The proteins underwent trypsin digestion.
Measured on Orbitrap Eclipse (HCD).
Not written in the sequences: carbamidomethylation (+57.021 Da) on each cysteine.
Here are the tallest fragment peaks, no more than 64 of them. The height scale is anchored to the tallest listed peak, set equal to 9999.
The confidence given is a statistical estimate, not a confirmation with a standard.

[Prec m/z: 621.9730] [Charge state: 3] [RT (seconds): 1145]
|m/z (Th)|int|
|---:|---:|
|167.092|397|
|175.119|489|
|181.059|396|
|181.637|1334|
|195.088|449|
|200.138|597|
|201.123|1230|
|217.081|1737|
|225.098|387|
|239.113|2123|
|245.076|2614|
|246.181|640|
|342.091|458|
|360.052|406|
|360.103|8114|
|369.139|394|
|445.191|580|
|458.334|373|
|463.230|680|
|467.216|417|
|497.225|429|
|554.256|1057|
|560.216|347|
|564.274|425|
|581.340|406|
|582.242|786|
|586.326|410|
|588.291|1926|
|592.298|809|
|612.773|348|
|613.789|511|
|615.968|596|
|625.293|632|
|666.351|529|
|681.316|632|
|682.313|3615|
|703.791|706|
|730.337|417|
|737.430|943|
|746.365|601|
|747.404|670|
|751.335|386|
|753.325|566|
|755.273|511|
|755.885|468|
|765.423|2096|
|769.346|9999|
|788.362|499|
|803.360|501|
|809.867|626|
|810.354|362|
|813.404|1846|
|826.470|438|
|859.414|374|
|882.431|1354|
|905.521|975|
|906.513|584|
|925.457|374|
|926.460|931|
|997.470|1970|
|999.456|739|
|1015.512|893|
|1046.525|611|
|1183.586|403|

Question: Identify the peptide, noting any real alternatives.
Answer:
#1 THDDIVHDDDKDVLVK, probability 0.99

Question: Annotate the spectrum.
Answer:
| m/z | ion |
|---|---|
| 239.113 | b(2) |
| 246.181 | y(2) |
| 458.334 | y(4) |
| 582.242 | b(5) |
| 588.291 | y(15)+++ |
| 592.298 | y(10)++ |
| 615.968 | precursor-H2O+++ |
| 681.316 | b(6) |
| 703.791 | b(12)++ |
| 753.325 | b(13)++ |
| 755.885 | y(13)++ |
| 809.867 | b(14)++ |
| 813.404 | y(14)++ |
| 859.414 | b(15)++ |
| 1046.525 | y(9) |
| 1183.586 | y(10) |
Probable second peptide in the scan: DEDISGASYER (2+, m/z 621.27): y(1) 175.119, b(2) 245.076, b(3) 360.103, y(4) 554.256, b(5) 560.216, y(5) 625.293, y(6) 682.313, y(7) 769.346, y(8) 882.431